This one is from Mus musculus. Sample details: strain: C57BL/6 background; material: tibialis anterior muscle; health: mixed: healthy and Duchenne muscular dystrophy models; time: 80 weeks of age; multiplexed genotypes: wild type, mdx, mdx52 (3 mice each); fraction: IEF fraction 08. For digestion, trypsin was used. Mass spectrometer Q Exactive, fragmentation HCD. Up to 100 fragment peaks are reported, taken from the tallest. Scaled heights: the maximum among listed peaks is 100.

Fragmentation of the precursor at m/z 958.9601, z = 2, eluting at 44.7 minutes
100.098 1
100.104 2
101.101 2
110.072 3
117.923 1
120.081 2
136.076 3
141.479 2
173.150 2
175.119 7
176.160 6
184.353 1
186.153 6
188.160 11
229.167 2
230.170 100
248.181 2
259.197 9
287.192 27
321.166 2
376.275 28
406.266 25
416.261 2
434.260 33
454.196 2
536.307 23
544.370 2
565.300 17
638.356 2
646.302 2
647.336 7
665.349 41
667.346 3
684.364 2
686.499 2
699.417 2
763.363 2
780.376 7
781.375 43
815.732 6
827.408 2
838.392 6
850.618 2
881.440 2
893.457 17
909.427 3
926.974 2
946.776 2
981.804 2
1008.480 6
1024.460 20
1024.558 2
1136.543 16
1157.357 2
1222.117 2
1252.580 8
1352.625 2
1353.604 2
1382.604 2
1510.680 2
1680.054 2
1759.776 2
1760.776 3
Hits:
  [TMT6plex]-GFMTN[Deamidated]GADIDEC[Carbamidomethyl]K[TMT6plex] | 99%
Chemical formula: C75[13C]8H131N17[15N]2O28S2
Monoisotopic mass: 1915.9061 Da
Intensity explained: 81%
Measured neutral mass: 1915.906 Da
Labelled peaks:
- imm F, 120.081
- whole tag, 230.170
- a(1)+, 259.197
- b(1)+, 287.192
- y(1)+, 376.275
- a(2)+, 406.266
- b(2)+, 434.260
- y(2)+, 536.307
- b(3)+, 565.300
- y(3)-H2O+, 647.336
- y(3)+, 665.349
- b(5)-H2O+, 763.363
- y(4)+, 780.376
- b(5)+, 781.375
- b(6)+, 838.392
- a(7)+, 881.440
- y(5)+, 893.457
- b(7)+, 909.427
- y(6)+, 1008.480
- b(8)+, 1024.460
- y(8)+, 1136.543
- b(10)+, 1252.580
- y(10)+, 1352.625